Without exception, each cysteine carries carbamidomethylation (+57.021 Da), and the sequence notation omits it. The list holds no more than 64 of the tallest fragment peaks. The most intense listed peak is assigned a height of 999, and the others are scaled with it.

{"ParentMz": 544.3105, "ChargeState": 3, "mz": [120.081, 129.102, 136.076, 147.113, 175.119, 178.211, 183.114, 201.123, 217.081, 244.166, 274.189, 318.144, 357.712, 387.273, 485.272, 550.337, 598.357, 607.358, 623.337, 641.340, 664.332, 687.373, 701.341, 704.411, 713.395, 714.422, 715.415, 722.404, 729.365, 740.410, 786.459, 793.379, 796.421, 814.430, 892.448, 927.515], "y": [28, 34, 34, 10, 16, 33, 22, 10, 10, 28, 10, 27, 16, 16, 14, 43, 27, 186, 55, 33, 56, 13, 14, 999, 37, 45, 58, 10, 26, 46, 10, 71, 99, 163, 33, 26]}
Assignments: 175.12 y1, 274.19 y2, 387.27 y3, 550.34 y4, 607.36 y5, 704.41 y6, 485.27 b5, 598.36 b6, 814.43 b8, 927.52 b9, 796.42 b8-H2O, 217.08 DT internal, 318.14 PGY internal, 136.08 Y immonium
Potential peptides: {"IKGN[+0.9840]AIDTLPGYIVR": 0.95}
Modified residues: deamidation on N4 | Chemical formula: C74H123N19O22 | Theoretical neutral mass: 1629.9090 Da | Mass error: +0.4 ppm | Explained intensity: 71% | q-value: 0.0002 | Observed mass: 1629.910 Da | Residues the ladder does not order: I1-A5, D7-T8

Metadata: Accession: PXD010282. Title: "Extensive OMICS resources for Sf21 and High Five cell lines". The study's record names Spodoptera frugiperda and Trichoplusia ni. Conditions of this sample: strain: High Five; material: cells; extract: tryptic peptides, high pH reversed-phase prefractionated; method: MaxQuant Andromeda peak list, HCD FTMS. The peptides come from proteins digested with trypsin. Charge deconvolution was applied to those fragments whose charge was readable.